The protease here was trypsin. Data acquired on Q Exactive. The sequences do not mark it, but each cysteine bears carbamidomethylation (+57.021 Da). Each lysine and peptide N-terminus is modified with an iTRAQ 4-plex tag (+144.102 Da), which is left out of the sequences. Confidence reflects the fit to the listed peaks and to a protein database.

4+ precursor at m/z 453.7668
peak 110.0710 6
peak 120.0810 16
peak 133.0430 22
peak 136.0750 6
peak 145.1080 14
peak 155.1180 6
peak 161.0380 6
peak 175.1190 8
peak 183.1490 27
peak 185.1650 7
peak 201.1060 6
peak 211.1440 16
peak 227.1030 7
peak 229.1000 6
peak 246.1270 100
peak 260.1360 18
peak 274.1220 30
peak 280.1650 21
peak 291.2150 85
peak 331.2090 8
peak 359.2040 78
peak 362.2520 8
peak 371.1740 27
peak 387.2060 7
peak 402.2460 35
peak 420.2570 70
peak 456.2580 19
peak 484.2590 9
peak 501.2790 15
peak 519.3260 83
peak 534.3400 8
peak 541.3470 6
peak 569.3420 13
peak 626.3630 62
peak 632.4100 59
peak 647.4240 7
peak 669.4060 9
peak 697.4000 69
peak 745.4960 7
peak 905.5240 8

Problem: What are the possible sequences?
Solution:
1. DVPLGAPLCIIVEK (confidence 99%)

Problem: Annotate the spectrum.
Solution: 133.0430 [imm. C(cam)]; 145.1080 [whole tag]; 183.1490 [internal-PL-CO]; 211.1440 [internal-PL]; 246.1270 [internal-LC-CO]; 260.1360 [b1]; 274.1220 [internal-LC]; 291.2150 [y1]; 331.2090 [a2]; 359.2040 [b2]; 371.1740 [internal-PLC]; 387.2060 [internal-LCI]; 402.2460 [y2-H2O]; 420.2570 [y2]; 456.2580 [b3]; 484.2590 [internal-PLCI]; 519.3260 [y3]; 541.3470 [a4]; 569.3420 [b4]; 626.3630 [b5]; 632.4100 [y4]; 669.4060 [a6]; 697.4000 [b6]; 745.4960 [y5]; 905.5240 [y6]

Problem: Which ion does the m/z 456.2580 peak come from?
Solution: The ion observed at m/z 456.2580 is b3. It represents the first 3 residues (DVP), charge 1+.

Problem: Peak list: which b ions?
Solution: b1, b2, b3, b4, b5 and b6.